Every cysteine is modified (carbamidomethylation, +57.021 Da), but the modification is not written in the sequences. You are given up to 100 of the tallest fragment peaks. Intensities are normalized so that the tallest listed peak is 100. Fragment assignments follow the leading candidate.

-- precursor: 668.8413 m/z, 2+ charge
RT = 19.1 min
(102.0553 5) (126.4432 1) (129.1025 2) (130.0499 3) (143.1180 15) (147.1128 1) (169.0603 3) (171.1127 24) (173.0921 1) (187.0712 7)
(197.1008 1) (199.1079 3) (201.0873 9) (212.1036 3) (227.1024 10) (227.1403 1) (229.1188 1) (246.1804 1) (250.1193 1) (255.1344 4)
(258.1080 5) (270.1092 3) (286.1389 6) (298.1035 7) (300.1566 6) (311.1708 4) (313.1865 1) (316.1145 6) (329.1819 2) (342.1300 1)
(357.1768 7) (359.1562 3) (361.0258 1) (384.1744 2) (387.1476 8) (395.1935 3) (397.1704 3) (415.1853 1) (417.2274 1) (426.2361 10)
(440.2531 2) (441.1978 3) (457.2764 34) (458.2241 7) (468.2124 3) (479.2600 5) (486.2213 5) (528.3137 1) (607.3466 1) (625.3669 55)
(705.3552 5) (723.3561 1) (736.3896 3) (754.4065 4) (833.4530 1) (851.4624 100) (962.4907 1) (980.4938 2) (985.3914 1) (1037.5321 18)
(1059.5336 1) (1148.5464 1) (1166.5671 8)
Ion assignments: 102.06 imm. E | 129.10 y1-H2O | 143.12 a2 | 147.11 y1 | 169.06 internal EG-H2O | 171.11 b2 | 173.09 internal AE-CO | 187.07 internal EG | 199.11 internal EP-CO | 201.09 internal AE | 212.10 internal PN | 227.10 internal EP | 246.18 y2 | 258.11 internal AEG | 298.10 internal EGE-H2O | 300.16 b3 | 311.17 internal PNV | 313.19 y6++ | 316.11 internal EGE | 329.18 a4 | 357.18 b4 | 387.15 internal AEGE | 395.19 internal PEPA | 417.23 y8-H2O++ | 426.24 y8++ | 440.25 y4-NH3 | 457.28 y4 | 458.22 a5 | 468.21 b5-H2O | 479.26 internal PAPNV | 486.22 b5 | 528.31 y5 | 625.37 y6 | 754.41 y7 | 833.45 y8-H2O | 851.46 y8 | 962.49 y9-H2O | 1037.53 y10 | 1166.57 y11
Best match: VAEGEPEPAPNVK (prob. 99%)
Calculated mass: 1335.6670 Da | Mass error: +0.7 ppm | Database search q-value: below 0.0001 | Species: Sordaria macrospora | Precursor neutral mass: 1335.668 Da | Residues the ladder does not order: V1-A2, P10-N11

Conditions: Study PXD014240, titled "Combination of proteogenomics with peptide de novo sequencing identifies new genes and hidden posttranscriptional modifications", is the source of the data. The biological source of the sample is Sordaria macrospora. The peptides come from proteins digested with trypsin.